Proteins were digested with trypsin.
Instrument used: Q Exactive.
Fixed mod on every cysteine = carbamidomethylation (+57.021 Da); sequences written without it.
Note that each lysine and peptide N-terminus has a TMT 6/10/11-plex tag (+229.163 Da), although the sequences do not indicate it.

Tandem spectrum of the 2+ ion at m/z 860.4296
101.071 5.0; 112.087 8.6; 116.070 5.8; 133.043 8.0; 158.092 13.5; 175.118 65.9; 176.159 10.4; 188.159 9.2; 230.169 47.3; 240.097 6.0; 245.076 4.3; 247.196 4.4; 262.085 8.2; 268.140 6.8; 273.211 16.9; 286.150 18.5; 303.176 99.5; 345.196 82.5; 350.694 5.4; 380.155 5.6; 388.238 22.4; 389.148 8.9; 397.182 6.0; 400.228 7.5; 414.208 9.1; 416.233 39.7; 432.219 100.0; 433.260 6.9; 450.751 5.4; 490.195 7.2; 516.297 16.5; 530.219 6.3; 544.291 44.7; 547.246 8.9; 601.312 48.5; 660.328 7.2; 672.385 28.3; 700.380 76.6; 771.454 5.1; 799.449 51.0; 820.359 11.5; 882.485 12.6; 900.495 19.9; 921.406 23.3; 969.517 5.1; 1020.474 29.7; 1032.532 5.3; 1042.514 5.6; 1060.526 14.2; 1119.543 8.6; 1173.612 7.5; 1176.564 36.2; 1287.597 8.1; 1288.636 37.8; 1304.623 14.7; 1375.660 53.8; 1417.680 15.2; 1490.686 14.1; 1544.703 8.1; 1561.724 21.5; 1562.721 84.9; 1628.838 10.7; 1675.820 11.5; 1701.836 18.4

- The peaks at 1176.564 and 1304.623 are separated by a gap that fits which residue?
  The gap is 128.059, which matches glutamine (Q), residue mass 128.059.

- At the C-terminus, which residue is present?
  R, that is, arginine.

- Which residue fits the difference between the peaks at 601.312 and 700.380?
  The gap equals 99.068 and corresponds to valine (V), which has a residue mass of 99.068.

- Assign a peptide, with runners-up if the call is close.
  {"DAQGVVTCLDEQR": "99%"}

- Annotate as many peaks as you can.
  101.071	imm Q
112.087	imm R-NH3
133.043	imm C(cam)
158.092	y1-NH3
175.118	y1
230.169	whole tag
245.076	internal DE
262.085	internal TC
286.150	y2-NH3
303.176	y2
345.196	b1
388.238	a2
389.148	internal CLD
414.208	y3-H2O
416.233	b2
432.219	y3
490.195	internal TCLD
516.297	a3
530.219	y4-NH3
544.291	b3
547.246	y4
601.312	b4
660.328	y5
672.385	a5
700.380	b5
771.454	a6
799.449	b6
820.359	y6
882.485	b7-H2O
900.495	b7
921.406	y7
1020.474	y8
1032.532	a8
1042.514	b8-H2O
1060.526	b8
1119.543	y9
1173.612	b9
1176.564	y10
1287.597	y11-NH3
1288.636	b10
1304.623	y11
1375.660	y12
1417.680	b11

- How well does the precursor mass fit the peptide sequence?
  The calculated m/z comes out at 860.4303, for an error of -0.8 ppm.

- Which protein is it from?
  E1 ubiquitin-activating enzyme (NEMVEDRAFT_v1g129964, A7SSG6), residues 180 to 192.

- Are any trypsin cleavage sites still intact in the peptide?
  It has none.